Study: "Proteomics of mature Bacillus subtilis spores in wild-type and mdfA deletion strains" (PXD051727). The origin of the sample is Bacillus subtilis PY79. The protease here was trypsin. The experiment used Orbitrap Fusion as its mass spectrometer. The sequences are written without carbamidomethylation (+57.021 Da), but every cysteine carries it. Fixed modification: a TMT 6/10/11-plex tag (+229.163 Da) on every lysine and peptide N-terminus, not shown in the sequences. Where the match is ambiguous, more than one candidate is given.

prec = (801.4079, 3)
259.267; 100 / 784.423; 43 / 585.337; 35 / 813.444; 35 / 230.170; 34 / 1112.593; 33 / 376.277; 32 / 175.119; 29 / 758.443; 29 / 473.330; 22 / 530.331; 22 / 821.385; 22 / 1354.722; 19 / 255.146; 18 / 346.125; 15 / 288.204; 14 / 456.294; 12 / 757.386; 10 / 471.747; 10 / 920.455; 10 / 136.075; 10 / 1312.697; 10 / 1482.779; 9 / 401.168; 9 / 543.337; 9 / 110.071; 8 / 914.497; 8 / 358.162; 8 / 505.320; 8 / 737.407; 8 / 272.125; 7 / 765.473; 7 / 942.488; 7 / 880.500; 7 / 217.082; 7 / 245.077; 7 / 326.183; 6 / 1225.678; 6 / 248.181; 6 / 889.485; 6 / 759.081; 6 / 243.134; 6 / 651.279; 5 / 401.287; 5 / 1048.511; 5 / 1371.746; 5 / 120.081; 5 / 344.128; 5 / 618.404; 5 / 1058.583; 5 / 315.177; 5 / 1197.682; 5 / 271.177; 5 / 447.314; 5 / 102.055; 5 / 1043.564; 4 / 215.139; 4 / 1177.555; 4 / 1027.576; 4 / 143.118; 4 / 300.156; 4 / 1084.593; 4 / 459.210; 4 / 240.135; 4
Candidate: RPNTDELGLEQVGIEMTDR
P(correct): 0.99
Alternatives: none
Monoisotopic mass: 2401.2110 Da
Precursor mass error: -3.8 ppm
Bonds covered: 9 of 18
Species: Bacillus subtilis
Observed mass: 2401.202 Da
Residues the ladder does not order: R1-D5, L7-G8, G13-I14, E15-D18
Ion assignments: immonium E (102.06); y1 (175.12); tag ion (230.17); internal ELG (300.16); internal TDE (346.13); internal DEL (358.16); internal TDEL (459.21); b6²⁺ (471.75); y5 (651.28); b5 (813.44); y7 (821.39); a6 (914.50); y8 (920.46); b6 (942.49); y9 (1048.51); a8 (1084.59); b8 (1112.59); y10 (1177.56); a9 (1197.68); b9 (1225.68); b10 (1354.72); b11 (1482.78)